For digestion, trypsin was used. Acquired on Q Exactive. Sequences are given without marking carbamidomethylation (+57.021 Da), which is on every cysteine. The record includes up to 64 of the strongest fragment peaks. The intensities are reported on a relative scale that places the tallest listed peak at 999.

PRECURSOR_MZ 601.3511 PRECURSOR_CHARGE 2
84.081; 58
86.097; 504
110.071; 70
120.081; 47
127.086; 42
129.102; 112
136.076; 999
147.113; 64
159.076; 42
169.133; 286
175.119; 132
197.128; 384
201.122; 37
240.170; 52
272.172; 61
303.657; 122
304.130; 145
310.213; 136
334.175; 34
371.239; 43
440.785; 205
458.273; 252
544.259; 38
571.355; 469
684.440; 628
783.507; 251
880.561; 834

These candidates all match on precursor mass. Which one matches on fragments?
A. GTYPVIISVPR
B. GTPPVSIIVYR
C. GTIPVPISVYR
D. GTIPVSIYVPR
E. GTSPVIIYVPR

A (GTYPVIISVPR). Matches among the b and y ions: 10 for A, 2 for B, 2 for C, 4 for D and 4 for E.

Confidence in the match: 0.99
Annotation: 136.076 = immonium Y | 880.561 = y8 | 684.440 = y6 | 86.097 = immonium L/I | 571.355 = y5 | 197.128 = int PV | 169.133 = int PV-CO | 458.273 = y4 | 783.507 = y7 | 440.785 = y8^2 | 304.130 = b3-H2O | 310.213 = int PVI | 175.119 = y1 | 272.172 = y2 | 371.239 = y3 | 159.076 = b2 | 201.122 = int IS